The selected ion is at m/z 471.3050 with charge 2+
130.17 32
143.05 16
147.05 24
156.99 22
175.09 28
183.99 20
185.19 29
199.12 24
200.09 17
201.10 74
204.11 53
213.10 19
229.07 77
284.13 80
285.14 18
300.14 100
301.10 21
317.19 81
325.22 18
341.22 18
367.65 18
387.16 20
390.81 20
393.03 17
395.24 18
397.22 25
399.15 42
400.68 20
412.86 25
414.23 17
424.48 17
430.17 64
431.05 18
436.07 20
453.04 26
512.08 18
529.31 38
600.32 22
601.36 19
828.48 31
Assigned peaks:
147.05 y1
204.11 y2
300.14 y3-NH3
317.19 y3
395.24 b3-H2O
430.17 y4
431.05 y4 isotope
529.31 y5
Putative peptide: [Acetyl]-IEKVILGK (90%); alternatively IEK[Acetyl]VILGK (5%)
The fragments leave the site open.
Modified residues: acetylation on the N-terminus
Elemental formula: C44H80N10O12
Monoisotopic mass: 940.5957 Da
Error: -0.3 ppm
Explained intensity: 31%
Bond coverage: 5 of 7
Protein match: Coiled-coil domain-containing protein 127 (Ccdc127, Q6PEB9)
Residues: 253-260
Species: Rattus norvegicus

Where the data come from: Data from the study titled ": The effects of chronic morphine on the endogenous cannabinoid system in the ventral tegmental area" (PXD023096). The sample was taken from Rattus norvegicus. The instrument used was Orbitrap Fusion Lumos. Expect fragment mass errors of up to 0.5 m/z.